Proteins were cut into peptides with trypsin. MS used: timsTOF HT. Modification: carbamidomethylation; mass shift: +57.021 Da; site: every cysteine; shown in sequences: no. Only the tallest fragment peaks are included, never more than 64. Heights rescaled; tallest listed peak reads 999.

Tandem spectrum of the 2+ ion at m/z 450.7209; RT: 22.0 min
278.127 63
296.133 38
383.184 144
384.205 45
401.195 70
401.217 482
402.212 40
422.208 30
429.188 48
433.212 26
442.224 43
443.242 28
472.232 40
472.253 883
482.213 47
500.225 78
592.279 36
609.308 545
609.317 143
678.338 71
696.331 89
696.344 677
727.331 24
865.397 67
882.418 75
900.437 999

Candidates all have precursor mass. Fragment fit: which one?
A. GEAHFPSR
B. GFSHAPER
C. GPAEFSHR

B, sequence GFSHAPER. Matched b and y fragment ions: 1 for A, 7 for B and 1 for C.

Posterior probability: 99%
Peak identities: 278.127 [SHA-H2O internal]; 296.133 [SHA internal]; 401.195 [a4]; 401.217 [y3]; 422.208 [y7++]; 429.188 [b4]; 472.232 [a5]; 472.253 [y4]; 482.213 [b5-H2O]; 500.225 [b5]; 592.279 [y5-NH3]; 609.308 [y5]; 678.338 [y6-H2O]; 696.344 [y6]; 900.437 [p]